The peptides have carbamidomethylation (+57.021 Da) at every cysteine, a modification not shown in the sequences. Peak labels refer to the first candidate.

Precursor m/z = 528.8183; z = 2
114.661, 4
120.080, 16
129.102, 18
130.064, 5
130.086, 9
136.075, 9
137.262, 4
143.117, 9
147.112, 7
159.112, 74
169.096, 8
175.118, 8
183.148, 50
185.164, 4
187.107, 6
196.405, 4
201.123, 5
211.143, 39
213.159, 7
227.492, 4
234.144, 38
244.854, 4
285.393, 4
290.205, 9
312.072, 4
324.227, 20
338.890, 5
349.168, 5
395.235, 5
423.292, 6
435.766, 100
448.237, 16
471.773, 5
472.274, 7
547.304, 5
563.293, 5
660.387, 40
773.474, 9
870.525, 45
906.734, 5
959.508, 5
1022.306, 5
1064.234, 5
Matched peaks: y1 at 147.112 | y2 at 234.144 | y3 at 349.168 | y4 at 448.237 | y5 at 547.304 | y6 at 660.387 | y7 at 773.474 | y8 at 870.525 | y8++ at 435.766 | b2 at 187.107 | y1-H2O at 129.102 | y1-NH3 at 130.086 | b2-H2O at 169.096 | a2 at 159.112 | internal PL-CO at 183.148 | internal LV-CO at 185.164 | internal PL at 211.143 | internal LV at 213.159 | internal PLL at 324.227 | internal VPLL at 423.292
Proposed peptides:
  SVPLLVVDSK 99%
Elemental formula: C48H85N11O15
Calculated mass: 1055.6227 Da
Precursor mass error: -0.6 ppm
Matched intensity: 79%
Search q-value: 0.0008
Measured neutral mass: 1055.622 Da
Cleavage: one end was not made by the enzyme

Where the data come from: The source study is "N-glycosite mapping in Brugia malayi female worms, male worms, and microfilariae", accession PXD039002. Sample source (organism): Brugia malayi. The study maps N-linked glycosylation sites across the proteome of the filarial parasite Brugia malayi at three host stages: adult female worms, adult male worms and microfilariae. Tryptic peptides were deglycosylated with PNGase F in 18O water, either without enrichment (total) or after Fbs1-GYR enrichment of N-glycopeptides. Each stage sample was a pooled lysate analysed in technical triplicate. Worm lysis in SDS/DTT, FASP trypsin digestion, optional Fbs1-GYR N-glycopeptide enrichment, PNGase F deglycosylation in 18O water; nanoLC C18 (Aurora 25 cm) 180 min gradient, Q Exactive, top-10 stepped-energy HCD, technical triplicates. For digestion, trypsin was used. The spectra come from Q Exactive, and fragmentation was by HCD.